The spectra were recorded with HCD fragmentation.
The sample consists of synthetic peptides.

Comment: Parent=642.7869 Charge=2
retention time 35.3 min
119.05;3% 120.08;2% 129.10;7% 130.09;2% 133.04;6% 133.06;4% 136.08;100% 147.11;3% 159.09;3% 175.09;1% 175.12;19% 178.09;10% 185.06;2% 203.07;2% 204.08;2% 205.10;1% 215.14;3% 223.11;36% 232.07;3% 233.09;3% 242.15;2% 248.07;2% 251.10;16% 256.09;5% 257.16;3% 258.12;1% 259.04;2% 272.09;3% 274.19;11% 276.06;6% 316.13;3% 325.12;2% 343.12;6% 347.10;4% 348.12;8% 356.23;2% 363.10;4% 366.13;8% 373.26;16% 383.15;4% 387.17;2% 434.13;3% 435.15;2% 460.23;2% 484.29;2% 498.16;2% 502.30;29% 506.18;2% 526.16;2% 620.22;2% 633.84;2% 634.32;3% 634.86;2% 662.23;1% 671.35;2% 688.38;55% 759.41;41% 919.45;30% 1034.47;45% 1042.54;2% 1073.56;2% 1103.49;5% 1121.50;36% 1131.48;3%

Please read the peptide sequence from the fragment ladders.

Charge 2+ and m/z 642.7869 put the neutral mass of the precursor at 1283.559 Da.

Here is the y series, read from the C-terminus and starting from water plus a proton (19.018):
y1 175.12: +156.10 = R
y2 274.19: +99.07 = V
y3 373.26: +99.07 = V
y4 502.30: +129.04 = E
y5 688.38: +186.08 = W
y6 759.41: +71.03 = A
y7 919.45: +160.04 = C(+57.02)
y8 1034.47: +115.02 = D
y9 1121.50: +87.03 = S
Difference between MH+ and the last y ion: 163.07 = Y

The b-ion series, read from the N-terminus, with a start of 1.007 (one proton):
b2 251.10: +250.09 = a gap that fits S + Y (order open)
b3 366.13: +115.03 = D
b4 526.16: +160.03 = C(+57.02)

Peptide match YSDC[Carbamidomethyl]AWEVVR; calc. mass 1283.560 Da.

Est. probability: 99%
Annotated peaks: 136.08 immonium Y | 688.38 y5+ | 1034.47 y8+ | 759.41 y6+ | 223.11 a2+ | 1121.50 y9+ | 919.45 y7+ | 502.30 y4+ | 175.12 y1+ | 373.26 y3+ | 251.10 b2+ | 274.19 y2+ | 348.12 b3-H2O+ | 366.13 b3+ | 276.06 internal-DC[Carbamidomethyl] | 133.04 immonium C(cam) | 1103.49 y9-H2O+ | 363.10 internal-SDC[Carbamidomethyl] | 347.10 internal-DC[Carbamidomethyl]A | 434.13 internal-SDC[Carbamidomethyl]A | 232.07 internal-C[Carbamidomethyl]A | 257.16 y2-NH3+ | 233.09 b2-H2O+ | 159.09 immonium W | 316.13 internal-WE | 671.35 y5-NH3+ | 460.23 y7++ | 356.23 y3-NH3+ | 203.07 internal-SD | 498.16 a4+ | 484.29 y4-H2O+ | 185.06 internal-SD-H2O | 526.16 b4+ | 204.08 internal-C[Carbamidomethyl]A-CO | 248.07 internal-DC[Carbamidomethyl]-CO | 387.17 internal-AWE | 258.12 internal-AW